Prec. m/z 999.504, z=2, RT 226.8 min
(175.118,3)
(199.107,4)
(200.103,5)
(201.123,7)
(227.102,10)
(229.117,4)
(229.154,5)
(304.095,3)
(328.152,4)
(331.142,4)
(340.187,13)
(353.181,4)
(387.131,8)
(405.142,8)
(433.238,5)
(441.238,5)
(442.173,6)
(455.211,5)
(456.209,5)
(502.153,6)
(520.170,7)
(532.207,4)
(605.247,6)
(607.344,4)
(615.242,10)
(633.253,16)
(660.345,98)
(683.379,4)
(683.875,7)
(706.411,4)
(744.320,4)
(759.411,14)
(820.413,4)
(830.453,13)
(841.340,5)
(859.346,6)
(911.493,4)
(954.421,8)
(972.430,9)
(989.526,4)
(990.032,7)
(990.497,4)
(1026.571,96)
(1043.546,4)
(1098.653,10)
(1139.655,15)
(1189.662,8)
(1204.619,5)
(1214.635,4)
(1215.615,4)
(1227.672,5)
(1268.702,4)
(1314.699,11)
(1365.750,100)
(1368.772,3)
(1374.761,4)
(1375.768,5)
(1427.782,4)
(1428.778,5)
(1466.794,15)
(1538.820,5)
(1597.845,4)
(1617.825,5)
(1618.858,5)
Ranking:
* DLN[Deamidated]GMTPELPVAVPSGPFR (high)
Mods: deamidation on N3; Elemental formula: C89H140N22O28S; Theoretical neutral mass: 1996.9928 Da; Share of listed intensity explained: 73%; Cleavages seen: 11 of 18; Protein: Rho GTPase-activating protein 45 (ARHGAP45, Q92619); Position in protein: 674-692; Taxon: Homo sapiens; Observed mass: 1996.993 Da; Residues the ladder does not order: D1-L2, N3-G4, P10-V11, P14-F18
Labelled peaks: 175.118 = y1, 199.107 = internal TP, 201.123 = a2, 227.102 = internal PE, 229.117 = b2, 304.095 = internal N[Deamidated]GM, 328.152 = internal TPE, 340.187 = internal PEL, 405.142 = internal N[Deamidated]GMT, 532.207 = b5, 607.344 = internal PELPVA, 615.242 = b6-H2O, 633.253 = b6, 660.345 = y6, 683.379 = y13^2, 683.875 = y13^2+i, 759.411 = y7, 830.453 = y8, 841.340 = b8-H2O, 859.346 = b8, 954.421 = b9-H2O, 972.430 = b9, 990.497 = parent-H2O^2, 1026.571 = y10, 1139.655 = y11, 1268.702 = y12, 1365.750 = y13, 1466.794 = y14, 1597.845 = y15

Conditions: Taxonomy: Homo sapiens. Experimental condition: material: peripheral blood mononuclear cell nuclear extract; treatment: none (nuclear proteome); extract: nuclear extract, FASP digest; method: label-free, SAX fractionation; fraction: SAX pH 6. Fragmentation technique: HCD.